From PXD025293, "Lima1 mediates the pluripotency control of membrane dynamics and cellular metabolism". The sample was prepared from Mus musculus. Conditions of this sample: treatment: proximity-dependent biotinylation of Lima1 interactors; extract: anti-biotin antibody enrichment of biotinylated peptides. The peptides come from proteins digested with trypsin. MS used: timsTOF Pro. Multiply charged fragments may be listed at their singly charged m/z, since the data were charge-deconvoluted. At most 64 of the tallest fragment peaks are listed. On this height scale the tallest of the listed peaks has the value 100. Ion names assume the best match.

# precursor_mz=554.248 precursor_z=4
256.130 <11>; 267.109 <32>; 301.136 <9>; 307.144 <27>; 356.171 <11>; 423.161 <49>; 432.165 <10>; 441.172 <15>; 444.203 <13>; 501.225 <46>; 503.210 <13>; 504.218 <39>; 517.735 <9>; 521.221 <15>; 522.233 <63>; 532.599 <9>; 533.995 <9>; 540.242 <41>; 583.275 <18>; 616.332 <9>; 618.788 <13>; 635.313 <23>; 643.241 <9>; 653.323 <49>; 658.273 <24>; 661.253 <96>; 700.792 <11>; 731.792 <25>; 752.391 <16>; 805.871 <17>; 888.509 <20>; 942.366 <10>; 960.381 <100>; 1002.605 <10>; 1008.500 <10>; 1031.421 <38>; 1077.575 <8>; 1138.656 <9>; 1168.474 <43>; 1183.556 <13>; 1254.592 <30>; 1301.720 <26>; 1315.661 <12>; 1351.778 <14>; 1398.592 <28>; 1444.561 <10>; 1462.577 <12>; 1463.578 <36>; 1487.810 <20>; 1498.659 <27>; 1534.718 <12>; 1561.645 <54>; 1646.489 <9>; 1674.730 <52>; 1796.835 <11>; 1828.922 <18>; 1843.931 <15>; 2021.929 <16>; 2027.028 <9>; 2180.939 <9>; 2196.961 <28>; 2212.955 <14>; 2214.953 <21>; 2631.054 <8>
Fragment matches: 307.14: y2 +C(cam)K, 444.20: y3 +H, 501.23: y4 +G, 661.25: y5 +C(cam), 432.17: y6^2+ +W(ox), 960.38: y7 +P, 1031.42: y8 +A, 1168.47: y9 +H, 658.27: y10^2+ +F, 1462.58: y11 +M(ox), 731.79: y11^2+, 1561.65: y12 +V, 521.22: y12^3+, 1674.73: y13 +L, 267.11: b2 +EH, 441.17: b4 +SS, 540.24: b5 +V, 653.32: b6 +L, 752.39: b7 +V, 1183.56: b10 +M(ox)FH, 1254.59: b11 +A, 1796.84: y15-CH4SO, 423.16: b4-H2O, 522.23: b5-H2O, 635.31: b6-H2O, 583.28: b10-H2O^2+, 618.79: b11-H2O^2+, 356.17: int. FHA
Suggested sequence: EHSSVLVM(ox)FHAPW(ox)C(cam)GHC(cam)K
Assignment confidence: likely, 75%
Not ruled out: EHSSVLVM(ox)FHAP(ox)WC(cam)GHC(cam)K - long shot, 15%
The peaks do not settle the modification site.
From protein: Protein disulfide-isomerase A5 (Pdia5, Q921X9) | Neutral mass: 2212.963 Da